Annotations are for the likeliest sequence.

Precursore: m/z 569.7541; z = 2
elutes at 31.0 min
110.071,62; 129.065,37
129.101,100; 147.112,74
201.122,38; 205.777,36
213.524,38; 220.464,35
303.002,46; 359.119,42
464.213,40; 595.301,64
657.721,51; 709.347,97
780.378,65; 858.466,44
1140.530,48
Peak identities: 129.065 -> b2; 129.101 -> y1-H2O; 147.112 -> y1; 359.119 -> b4; 595.301 -> y5; 709.347 -> y6; 780.378 -> y7
Best candidate: AGDDANTAFEK (99%)
Modifications: none; Chemical formula: C47H71N13O20; Calculated mass: 1137.4938 Da; Intensity explained: 52%; Bonds covered: 5 of 10; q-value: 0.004; Protein: NIF system FeS cluster assembly NifU N-terminal domain-containing protein (GXM18_28790, A0ABX6JK37); Residues: 200-210; Residues the ladder does not order: A1-G2, T7-E10

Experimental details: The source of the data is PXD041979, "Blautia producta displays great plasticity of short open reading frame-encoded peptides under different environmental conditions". Origin (species): Blautia producta ATCC 27340 = DSM 2950. Sample conditions: strain: DSM 2950; genome: CP039126; material: cells; time: exponential phase; medium: YCFA; extract: low-molecular-weight fraction, basic depletion (ACN/TEAB). The protein sample was treated with trypsin for digestion. Fragmentation by HCD.